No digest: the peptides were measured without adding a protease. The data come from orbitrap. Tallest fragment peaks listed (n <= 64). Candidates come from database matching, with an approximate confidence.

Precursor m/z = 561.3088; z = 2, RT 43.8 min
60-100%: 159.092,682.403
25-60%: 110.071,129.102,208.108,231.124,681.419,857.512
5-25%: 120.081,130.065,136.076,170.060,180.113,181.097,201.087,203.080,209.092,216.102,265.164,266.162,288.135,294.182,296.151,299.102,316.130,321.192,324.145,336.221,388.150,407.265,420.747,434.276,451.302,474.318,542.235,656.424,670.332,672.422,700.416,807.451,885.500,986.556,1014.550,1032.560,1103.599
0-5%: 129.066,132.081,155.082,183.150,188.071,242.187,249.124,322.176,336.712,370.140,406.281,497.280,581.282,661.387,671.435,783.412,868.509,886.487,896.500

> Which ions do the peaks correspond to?
159.092 -> immonium W; 208.108 -> b2-H2O; 110.071 -> immonium H; 201.087 -> y2-H2O; 209.092 -> b2-NH3; 542.235 -> y4; 885.500 -> b7-H2O; 1014.550 -> b8-H2O; 670.332 -> y5; 434.276 -> b4-H2O; 1032.560 -> b8; 700.416 -> b6-NH3; 321.192 -> b3-H2O; 886.487 -> b7-NH3; 896.500 -> y7; 783.412 -> y6; 581.282 -> int KHWE; 322.176 -> b3-NH3; 497.280 -> y8++

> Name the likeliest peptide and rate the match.
QPLLKHWEA (confident, 99%)

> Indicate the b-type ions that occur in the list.
b8.

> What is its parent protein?
HLA class II histocompatibility antigen, DP alpha 1 chain (HLA-DPA1, P20036), residues 203 to 211.

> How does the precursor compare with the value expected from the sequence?
The deviation from the calculated m/z of 561.3087 is +0.1 ppm.

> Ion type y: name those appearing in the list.
y4, y5, y6, y7 and y8.